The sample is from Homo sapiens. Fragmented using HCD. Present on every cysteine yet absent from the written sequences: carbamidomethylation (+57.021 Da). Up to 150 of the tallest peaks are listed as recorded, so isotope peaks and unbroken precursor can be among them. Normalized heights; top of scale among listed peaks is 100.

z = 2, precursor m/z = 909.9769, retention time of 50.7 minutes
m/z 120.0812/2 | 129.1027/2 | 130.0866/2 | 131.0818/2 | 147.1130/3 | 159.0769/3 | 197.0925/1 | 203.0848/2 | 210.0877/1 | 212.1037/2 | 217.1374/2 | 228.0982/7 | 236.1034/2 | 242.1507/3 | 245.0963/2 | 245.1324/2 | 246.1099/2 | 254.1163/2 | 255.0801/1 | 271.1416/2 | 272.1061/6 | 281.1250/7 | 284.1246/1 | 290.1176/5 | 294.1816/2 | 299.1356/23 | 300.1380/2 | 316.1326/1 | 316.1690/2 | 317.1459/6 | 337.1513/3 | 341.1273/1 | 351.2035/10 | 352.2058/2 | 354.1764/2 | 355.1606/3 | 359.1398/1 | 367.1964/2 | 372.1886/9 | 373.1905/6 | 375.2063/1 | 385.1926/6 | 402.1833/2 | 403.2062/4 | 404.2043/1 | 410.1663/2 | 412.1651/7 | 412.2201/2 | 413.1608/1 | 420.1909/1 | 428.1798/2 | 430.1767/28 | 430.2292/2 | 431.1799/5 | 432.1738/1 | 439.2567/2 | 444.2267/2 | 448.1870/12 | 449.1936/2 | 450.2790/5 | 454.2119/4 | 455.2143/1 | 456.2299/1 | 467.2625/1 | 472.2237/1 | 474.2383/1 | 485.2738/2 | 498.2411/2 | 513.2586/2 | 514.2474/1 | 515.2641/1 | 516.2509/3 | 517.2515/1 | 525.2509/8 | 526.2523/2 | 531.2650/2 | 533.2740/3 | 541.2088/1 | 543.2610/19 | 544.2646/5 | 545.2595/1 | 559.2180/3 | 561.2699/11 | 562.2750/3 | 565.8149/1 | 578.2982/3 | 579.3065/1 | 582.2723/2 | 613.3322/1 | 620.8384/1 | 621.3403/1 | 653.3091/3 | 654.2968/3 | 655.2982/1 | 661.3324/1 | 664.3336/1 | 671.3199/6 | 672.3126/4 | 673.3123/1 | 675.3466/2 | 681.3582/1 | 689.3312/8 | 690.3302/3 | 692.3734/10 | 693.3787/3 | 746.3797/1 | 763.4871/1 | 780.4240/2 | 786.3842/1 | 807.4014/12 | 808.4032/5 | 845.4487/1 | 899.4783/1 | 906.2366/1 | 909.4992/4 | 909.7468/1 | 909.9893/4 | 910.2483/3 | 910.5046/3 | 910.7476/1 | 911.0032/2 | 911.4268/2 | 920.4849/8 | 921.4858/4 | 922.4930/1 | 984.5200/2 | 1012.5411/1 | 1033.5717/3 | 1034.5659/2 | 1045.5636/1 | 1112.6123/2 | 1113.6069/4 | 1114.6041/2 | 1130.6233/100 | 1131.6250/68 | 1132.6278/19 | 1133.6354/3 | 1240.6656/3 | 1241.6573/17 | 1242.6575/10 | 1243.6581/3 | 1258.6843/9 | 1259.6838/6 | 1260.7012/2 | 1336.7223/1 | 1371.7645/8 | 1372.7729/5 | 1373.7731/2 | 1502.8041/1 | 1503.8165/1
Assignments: 147.11 y1, 294.18 y2, 351.20 y3, 692.37 y6, 807.40 y7, 920.48 y8, 1033.57 y9, 1130.62 y10, 565.81 y10 2+, 1258.68 y11, 1371.76 y12, 1502.80 y13, 159.08 b2, 246.11 b3, 317.15 b4, 448.19 b5, 561.27 b6, 689.33 b7, 786.38 b8, 129.10 y1-H2O, 130.09 y1-NH3, 675.35 y6-NH3, 1112.61 y10-H2O, 1240.67 y11-H2O, 1241.66 y11-NH3, 620.84 y11-H2O 2+, 228.10 b3-H2O, 299.14 b4-H2O, 430.18 b5-H2O, 543.26 b6-H2O, 671.32 b7-H2O, 131.08 a2, 420.19 a5, 533.27 a6, 661.33 a7, 203.08 internal-AM, 217.14 internal-ML-CO, 242.15 internal-LQ, 245.13 internal-ML, 272.11 internal-SAM-H2O, 290.12 internal-SAM, 316.17 internal-AML, 373.19 internal-MLQ, 439.26 internal-PLLD, 444.23 internal-AMLQ, 681.36 internal-PLLDNQ, 120.08 immonium F, 300.14 b4-H2O isotope, 352.21 y3 isotope, 431.18 b5-H2O isotope, 449.19 b5 isotope, 544.26 b6-H2O isotope, 562.28 b6 isotope, 621.34 y11-H2O 2+ isotope, 690.33 b7 isotope, 693.38 y6 isotope, 808.40 y7 isotope, 921.49 y8 isotope, 922.49 y8 2nd isotope, 1034.57 y9 isotope, 1131.63 y10 isotope, 1132.63 y10 2nd isotope, 1133.64 y10 3rd isotope, 1242.66 y11-NH3 isotope, 1243.66 y11-NH3 2nd isotope, 1259.68 y11 isotope, 1372.77 y12 isotope, 1373.77 y12 2nd isotope, 1503.82 y13 isotope
Possible sequences: {"SASAMLQPLLDNQVGFK": "secure"}
Chemical formula: C80H131N21O25S
Theoretical neutral mass: 1817.9346 Da
Precursor mass error: +2.6 ppm
Matched intensity: 74%
Bond coverage: 13 of 16
Organism: Homo sapiens
Order not fixed by the main ion series: S1-A2, N12-V14